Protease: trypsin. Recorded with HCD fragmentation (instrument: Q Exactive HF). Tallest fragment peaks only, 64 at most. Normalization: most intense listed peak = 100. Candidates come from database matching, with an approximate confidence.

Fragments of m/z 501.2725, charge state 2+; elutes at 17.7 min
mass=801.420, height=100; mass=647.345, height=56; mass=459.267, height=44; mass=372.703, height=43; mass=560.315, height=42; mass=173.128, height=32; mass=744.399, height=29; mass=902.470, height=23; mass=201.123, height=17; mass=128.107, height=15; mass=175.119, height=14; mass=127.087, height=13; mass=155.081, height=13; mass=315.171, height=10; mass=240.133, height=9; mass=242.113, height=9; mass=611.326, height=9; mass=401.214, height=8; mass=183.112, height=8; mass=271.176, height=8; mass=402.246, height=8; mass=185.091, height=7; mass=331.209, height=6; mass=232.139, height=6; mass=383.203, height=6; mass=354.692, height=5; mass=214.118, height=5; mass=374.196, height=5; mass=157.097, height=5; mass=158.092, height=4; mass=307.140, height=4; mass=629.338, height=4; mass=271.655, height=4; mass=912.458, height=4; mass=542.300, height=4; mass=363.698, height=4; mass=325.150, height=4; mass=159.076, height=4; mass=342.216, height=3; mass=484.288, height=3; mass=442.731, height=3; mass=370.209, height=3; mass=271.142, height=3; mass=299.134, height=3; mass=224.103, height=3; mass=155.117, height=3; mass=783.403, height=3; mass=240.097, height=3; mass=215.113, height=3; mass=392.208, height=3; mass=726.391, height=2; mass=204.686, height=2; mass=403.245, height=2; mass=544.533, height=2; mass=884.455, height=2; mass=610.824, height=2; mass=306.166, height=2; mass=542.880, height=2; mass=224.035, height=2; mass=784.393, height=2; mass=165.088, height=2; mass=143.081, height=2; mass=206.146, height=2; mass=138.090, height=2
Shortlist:
* VTGPSTGAVGR - very high
Elemental formula: C41H72N14O15; Error: +0.3 ppm; Intensity explained: 83%; Cleavages seen: 10 of 10; Observed mass: 1000.530 Da; Residues the ladder does not order: none
Annotated peaks:
175.119 → y1
232.139 → y2
331.209 → y3
402.246 → y4
459.267 → y5
560.315 → y6
647.345 → y7
744.399 → y8
372.703 → y8++
801.420 → y9
401.214 → y9++
902.470 → y10
201.123 → b2
158.092 → y1-NH3
215.113 → y2-NH3
542.300 → y6-H2O
271.655 → y6-H2O++
629.338 → y7-H2O
315.171 → y7-H2O++
726.391 → y8-H2O
363.698 → y8-H2O++
783.403 → y9-H2O
784.393 → y9-NH3
392.208 → y9-H2O++
884.455 → y10-H2O
442.731 → y10-H2O++
183.112 → b2-H2O
240.133 → b3-H2O
173.128 → a2
127.087 → internal GP-CO
155.081 → internal GP
157.097 → internal VG
159.076 → internal TG
185.091 → internal PS
224.103 → internal GPS-H2O
242.113 → internal GPS